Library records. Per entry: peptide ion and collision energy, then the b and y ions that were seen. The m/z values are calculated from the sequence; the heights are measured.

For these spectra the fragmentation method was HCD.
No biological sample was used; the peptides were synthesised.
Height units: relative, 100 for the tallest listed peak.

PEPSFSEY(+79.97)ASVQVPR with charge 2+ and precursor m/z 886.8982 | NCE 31
175.119 8 y1
227.103 22 b2
272.172 32 y2
371.240 11 y3
411.187 2 b4
499.299 14 y4
598.367 9 y5
681.808 4 y11^2
685.399 11 y6
756.436 12 y7
773.851 100 y13^2
999.466 20 y8
1128.509 12 y9
1215.541 48 y10
1362.609 15 y11
1449.641 10 y12
1546.694 15 y13

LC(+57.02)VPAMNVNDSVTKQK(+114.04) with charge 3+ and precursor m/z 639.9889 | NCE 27
261.156 16 y1
274.122 64 b2
373.190 25 b3
389.214 12 y2
470.243 4 b4
517.309 13 y3
541.280 9 b5
618.357 38 y4
672.321 8 b6
717.425 10 y5
765.376 17 b14^2
773.388 100 y13^2
786.364 14 b7
804.457 13 y6
822.922 30 y14^2
885.432 6 b8
919.484 16 y7
1033.527 25 y8
1246.639 5 y10

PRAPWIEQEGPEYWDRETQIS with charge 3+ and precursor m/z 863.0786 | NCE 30
106.050 9 y1
219.134 32 y2
254.161 14 b2
304.669 7 b5^2
325.198 11 b3
361.211 7 b6^2
367.196 33 y6^2
422.251 3 b4
425.732 16 b7^2
489.761 21 b8^2
554.283 16 b9^2
582.793 18 b10^2
608.330 41 b5
631.320 5 b11^2
695.841 14 b12^2
712.328 7 y11^2
721.414 61 b6
733.384 14 y6
777.373 8 b13^2
848.411 20 y7
850.457 50 b7
978.516 21 b8
1005.977 5 b16^2
1034.490 37 y8
1070.498 11 b17^2
1107.558 51 b9
1121.022 20 b18^2
1164.580 46 b10
1185.051 100 b19^2
1197.553 18 y9
1390.675 5 b12
1423.649 16 y11
1480.670 13 y12
1609.713 4 y13

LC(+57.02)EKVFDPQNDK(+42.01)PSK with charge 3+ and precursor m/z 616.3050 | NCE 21
147.113 1 y1
274.122 7 b2
331.198 7 y3
365.690 2 y6^2
446.715 7 b7^2
478.246 37 y8^2
495.242 2 b8^2
501.303 4 y4
535.759 4 y9^2
559.271 9 b9^2
616.292 100 b10^2
630.328 2 b5
673.806 1 b11^2
722.875 2 y12^2
730.373 17 y6
758.859 3 b12^2
777.396 3 b6
787.396 13 y13^2
858.432 2 y7
867.412 7 y14^2
892.423 18 b7
955.484 6 y8
989.476 1 b8
1117.535 1 b9

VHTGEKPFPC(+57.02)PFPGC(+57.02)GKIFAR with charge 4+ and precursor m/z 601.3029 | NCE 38
175.119 20 y1
231.147 5 y6^3
237.135 100 b2
246.156 6 y2
317.705 1 y5^2
338.182 10 b3
346.216 2 y6^2
375.201 2 b7^2
393.224 24 y3
395.204 1 b4
417.222 3 y11^3
426.231 11 y7^2
448.735 3 b8^2
454.742 9 y8^2
497.261 3 b9^2
502.916 2 y13^3
503.269 94 y9^2
506.309 36 y4
524.246 6 b5
576.803 12 y10^2
625.329 15 y11^2
652.341 4 b6
691.425 23 y6
705.344 8 y12^2
753.871 9 y13^2
827.405 6 y14^2
851.456 13 y7
875.931 2 y15^2
896.462 4 b8
908.477 24 y8
1005.530 96 y9
1152.598 8 y10
1249.651 29 y11
1409.682 2 y12
1506.734 1 y13

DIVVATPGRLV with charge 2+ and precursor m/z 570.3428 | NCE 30
229.118 69 b2
271.176 3 y5^2
321.700 2 y6^2
328.187 74 b3
427.255 21 b4
444.293 3 y4
456.287 2 y9^2
498.292 9 b5
541.346 65 y5
599.340 4 b6
642.393 53 y6
713.430 100 y7
812.499 70 y8
911.567 19 y9

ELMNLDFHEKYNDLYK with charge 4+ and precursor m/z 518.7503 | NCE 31
147.113 34 y1
243.134 13 b2
310.176 36 y2
403.868 6 y9^3
408.200 2 y6^2
423.260 27 y3
452.891 26 y10^3
472.248 7 y7^2
491.233 21 y11^3
528.928 40 y12^3
536.769 8 y8^2
538.287 18 y4
565.253 2 b9^2
566.942 16 y13^3
605.299 64 y9^2
610.622 7 y14^3
652.330 20 y5
678.833 56 y10^2
736.346 100 y11^2
792.888 62 y12^2
815.393 23 y6
849.910 69 y13^2
943.488 10 y7
1072.531 13 y8
1209.590 2 y9

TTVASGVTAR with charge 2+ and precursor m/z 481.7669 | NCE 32
175.119 14 y1
203.103 17 b2
246.156 2 y2
302.171 4 b3
347.204 4 y3
446.272 3 y4
460.240 2 b5
503.294 15 y5
590.326 44 y6
661.363 100 y7
760.431 35 y8
861.479 2 y9